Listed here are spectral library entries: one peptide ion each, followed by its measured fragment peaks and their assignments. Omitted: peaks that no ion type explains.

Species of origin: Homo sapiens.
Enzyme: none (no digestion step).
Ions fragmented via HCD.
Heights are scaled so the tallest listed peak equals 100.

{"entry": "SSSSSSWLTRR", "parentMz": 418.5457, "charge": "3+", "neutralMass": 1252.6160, "mz_values": [112.087, 147.077, 157.061, 159.092, 175.072, 175.119, 244.095, 415.245, 453.252, 496.767, 528.329, 531.283, 540.284, 574.799, 583.798, 714.409, 888.468], "intensity_values": [7, 63, 18, 16, 38, 35, 15, 13, 25, 36, 15, 12, 100, 11, 36, 13, 13], "ion": ["Imm-R-17", "a2", "b2-18", "Imm-W", "b2", "y1", "b3-18", "y3-17", "y7(2+)", "y8(2+)", "y4-17", "y9-18(2+)", "y9(2+)", "y10-18(2+)", "y10(2+)", "y5-17", "y7-17"]}
Confidence: 99%

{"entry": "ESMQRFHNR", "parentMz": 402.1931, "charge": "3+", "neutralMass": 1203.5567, "mz_values": [110.072, 120.080, 175.119, 189.087, 199.071, 272.135, 285.167, 289.163, 330.113, 356.691, 365.200, 396.189, 420.716, 426.220, 429.228, 486.237, 494.750, 529.752, 538.265, 573.288, 614.273, 712.362], "intensity_values": [54, 22, 49, 13, 15, 21, 11, 47, 10, 11, 35, 27, 78, 32, 100, 29, 73, 25, 70, 41, 19, 15], "ion": ["Imm-H", "Imm-F", "y1", "a2", "b2-18", "y2-17", "int(QR)", "y2", "b3-18", "y5-17(2+)", "y5(2+)", "p-18(3+)", "y6-17(2+)", "y3", "y6(2+)", "y7-17(2+)", "y7(2+)", "y8-17(2+)", "y8(2+)", "y4", "b5-18", "y5-17"]}
Confidence: 99%

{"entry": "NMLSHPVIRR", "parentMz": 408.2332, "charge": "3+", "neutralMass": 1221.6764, "mz_values": [110.071, 175.119, 218.097, 229.064, 246.090, 320.172, 320.716, 338.184, 389.247, 432.763, 466.315, 489.305, 554.826, 623.396, 640.427], "intensity_values": [65, 63, 32, 12, 14, 15, 50, 15, 19, 64, 12, 100, 25, 40, 72], "ion": ["Imm-H", "y1", "a2", "b2-17", "b2", "int(LSH-18)", "y5(2+)", "int(LSH)", "y6(2+)", "y7(2+)", "int(PVIR)", "y8(2+)", "y9(2+)", "y5-17", "y5"]}
Confidence: 99%

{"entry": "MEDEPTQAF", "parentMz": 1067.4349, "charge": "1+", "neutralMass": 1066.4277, "mz_values": [166.086, 233.096, 261.091, 301.151, 309.156, 327.167, 342.129, 347.172, 365.184, 374.119, 376.117, 398.204, 449.200, 477.168, 505.158, 545.278, 546.256, 563.284, 685.249], "intensity_values": [24, 17, 27, 15, 66, 100, 17, 21, 10, 10, 42, 62, 11, 10, 30, 8, 11, 65, 8], "ion": ["y1", "a2", "b2", "int(TQA)", "int(PTQ-18)", "int(PTQ)", "int(DEP)", "y3-18", "y3", "int(EDE)", "b3", "int(PTQA)", "y4-17", "a4", "b4", "y5-18", "y5-17", "y5", "b6-18"]}
Confidence: 98%

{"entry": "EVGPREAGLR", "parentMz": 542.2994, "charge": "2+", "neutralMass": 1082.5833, "mz_values": [158.093, 175.119, 201.123, 211.108, 345.225, 391.220, 416.261, 419.732, 428.241, 477.777, 533.293, 539.296, 545.304, 668.337, 781.427, 796.392, 838.454, 891.473, 909.477], "intensity_values": [8, 47, 45, 9, 12, 14, 26, 40, 9, 84, 100, 8, 13, 10, 13, 8, 48, 9, 33], "ion": ["y1-17", "y1", "a2", "b2-18", "y3", "y7-17(2+)", "y4", "y8-17(2+)", "y8(2+)", "y9(2+)", "p-18(2+)", "b5", "y5", "b6", "y7-17", "b8", "y8-17", "b9-18", "b9"]}
Confidence: 99%

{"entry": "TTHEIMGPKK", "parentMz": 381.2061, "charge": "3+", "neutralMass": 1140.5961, "mz_values": [110.071, 129.103, 130.087, 147.113, 203.104, 340.163, 372.261, 429.284, 469.205, 470.261, 560.324, 802.451], "intensity_values": [38, 100, 51, 33, 8, 10, 9, 49, 22, 13, 23, 12], "ion": ["Imm-H", "y1-18", "y1-17", "y1", "b2", "b3", "y3", "y4", "b4", "y8(2+)", "y5", "y7"]}
Confidence: 99%